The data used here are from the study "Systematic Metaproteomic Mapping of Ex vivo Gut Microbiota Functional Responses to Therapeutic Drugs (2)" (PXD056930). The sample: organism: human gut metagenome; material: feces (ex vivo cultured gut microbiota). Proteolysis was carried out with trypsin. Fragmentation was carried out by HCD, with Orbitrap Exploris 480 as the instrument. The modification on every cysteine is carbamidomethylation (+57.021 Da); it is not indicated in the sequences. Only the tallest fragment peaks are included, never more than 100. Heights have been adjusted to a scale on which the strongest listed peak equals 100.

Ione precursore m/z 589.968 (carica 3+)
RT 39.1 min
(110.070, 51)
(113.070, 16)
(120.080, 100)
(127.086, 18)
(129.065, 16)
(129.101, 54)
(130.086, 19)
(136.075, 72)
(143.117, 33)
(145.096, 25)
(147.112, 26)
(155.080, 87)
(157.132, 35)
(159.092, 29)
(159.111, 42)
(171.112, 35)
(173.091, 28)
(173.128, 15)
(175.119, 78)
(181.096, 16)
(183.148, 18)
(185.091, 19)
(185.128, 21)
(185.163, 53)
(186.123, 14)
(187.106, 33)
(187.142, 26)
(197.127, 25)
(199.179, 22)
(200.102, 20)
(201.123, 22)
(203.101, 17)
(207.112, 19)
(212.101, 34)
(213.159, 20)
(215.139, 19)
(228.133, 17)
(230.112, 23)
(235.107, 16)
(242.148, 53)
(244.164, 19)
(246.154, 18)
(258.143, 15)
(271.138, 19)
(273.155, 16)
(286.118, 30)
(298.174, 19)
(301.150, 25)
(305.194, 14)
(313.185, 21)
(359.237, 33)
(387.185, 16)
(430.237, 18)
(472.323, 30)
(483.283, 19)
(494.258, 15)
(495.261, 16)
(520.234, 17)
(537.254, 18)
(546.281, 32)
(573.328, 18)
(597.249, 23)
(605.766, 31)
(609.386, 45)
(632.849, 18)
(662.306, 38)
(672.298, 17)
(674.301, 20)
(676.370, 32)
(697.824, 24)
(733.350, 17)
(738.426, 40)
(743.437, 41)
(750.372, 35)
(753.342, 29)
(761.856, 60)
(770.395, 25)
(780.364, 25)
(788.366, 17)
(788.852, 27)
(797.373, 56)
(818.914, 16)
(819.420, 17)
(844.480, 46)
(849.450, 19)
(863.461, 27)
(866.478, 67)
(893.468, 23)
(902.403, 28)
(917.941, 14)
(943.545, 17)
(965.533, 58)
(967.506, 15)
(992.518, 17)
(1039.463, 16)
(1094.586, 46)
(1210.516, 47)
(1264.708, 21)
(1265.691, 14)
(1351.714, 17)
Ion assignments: {"imm. H": 110.07, "y1": 175.12, "y2": 246.15, "int(SGL)": 258.14, "b3": 286.12, "y5++": 305.19, "y3": 359.24, "int(SGLE)": 387.19, "y4": 472.32, "y8++": 483.28, "y15+++": 546.28, "y5": 609.39, "y11++": 632.85, "b7": 674.30, "y12++": 676.37, "y6": 738.43, "b14-NH3++": 753.34, "b14++": 761.86, "y14++": 770.40, "b15-H2O++": 788.37, "b15++": 797.37, "y15++": 818.91, "y15++ M+1": 819.42, "y7-NH3": 849.45, "y7": 866.48, "b9": 902.40, "y8": 965.53, "y9": 1094.59, "y11": 1264.71, "y12": 1351.71}
Best match: MPGMSGLEVQEHLLAR, 99%
Monoisotopic mass: 1766.8808 Da | Measured neutral mass: 1766.882 Da